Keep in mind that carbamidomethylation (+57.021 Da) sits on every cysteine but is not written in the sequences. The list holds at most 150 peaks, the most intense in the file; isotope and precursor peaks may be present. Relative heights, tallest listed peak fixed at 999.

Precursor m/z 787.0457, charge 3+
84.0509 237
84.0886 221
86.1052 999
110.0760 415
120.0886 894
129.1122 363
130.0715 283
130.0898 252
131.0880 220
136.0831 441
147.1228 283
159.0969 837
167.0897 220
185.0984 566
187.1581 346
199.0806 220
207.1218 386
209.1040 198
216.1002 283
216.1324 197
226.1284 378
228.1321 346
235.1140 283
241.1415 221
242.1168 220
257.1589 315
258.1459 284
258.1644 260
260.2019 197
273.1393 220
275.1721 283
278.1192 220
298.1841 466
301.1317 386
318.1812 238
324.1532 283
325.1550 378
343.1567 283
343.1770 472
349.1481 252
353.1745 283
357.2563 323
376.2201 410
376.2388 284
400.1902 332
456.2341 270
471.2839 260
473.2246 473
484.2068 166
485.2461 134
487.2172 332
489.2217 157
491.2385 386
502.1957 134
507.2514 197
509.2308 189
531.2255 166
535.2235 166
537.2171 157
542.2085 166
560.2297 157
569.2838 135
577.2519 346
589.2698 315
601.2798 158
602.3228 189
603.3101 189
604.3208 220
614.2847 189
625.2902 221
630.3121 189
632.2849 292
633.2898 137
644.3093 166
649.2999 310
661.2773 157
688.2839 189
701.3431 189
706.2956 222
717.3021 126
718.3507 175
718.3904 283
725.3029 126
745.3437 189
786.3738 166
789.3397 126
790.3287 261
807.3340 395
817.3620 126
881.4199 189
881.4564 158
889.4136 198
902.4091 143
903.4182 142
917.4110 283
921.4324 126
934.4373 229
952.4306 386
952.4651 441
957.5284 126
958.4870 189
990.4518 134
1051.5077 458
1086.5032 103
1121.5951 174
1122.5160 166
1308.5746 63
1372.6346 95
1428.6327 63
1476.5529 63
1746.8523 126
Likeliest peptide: SATTLFGSGWNWVAYNLDTQK (high)
Mods: none
Formula: C108H155N27O33
Calculated mass: 2358.1281 Da
Mass error: -5.4 ppm
Share of listed intensity explained: 16%
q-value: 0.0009
Observed mass: 2358.115 Da
Order not shown by the fragments: S1-N11, Y15-N16, Q20-K21
Interpreted peaks:
b3-18: 242.1168
y2-18: 257.1589
y2-17: 258.1459
y2: 275.1721
b4-18: 343.1567
y3: 376.2201
b5-18: 456.2341
y4-18: 473.2246
y4: 491.2385
b6-18: 603.3101
y5: 604.3208
y6-17: 701.3431
y7: 881.4199
y16-18^2: 934.4373
y8: 952.4651
b10-18: 990.4518
b11: 1122.5160
b12: 1308.5746

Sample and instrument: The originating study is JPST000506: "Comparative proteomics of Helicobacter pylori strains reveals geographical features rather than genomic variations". Sample conditions: organism: Helicobacter pylori. The protein sample was treated with trypsin for digestion.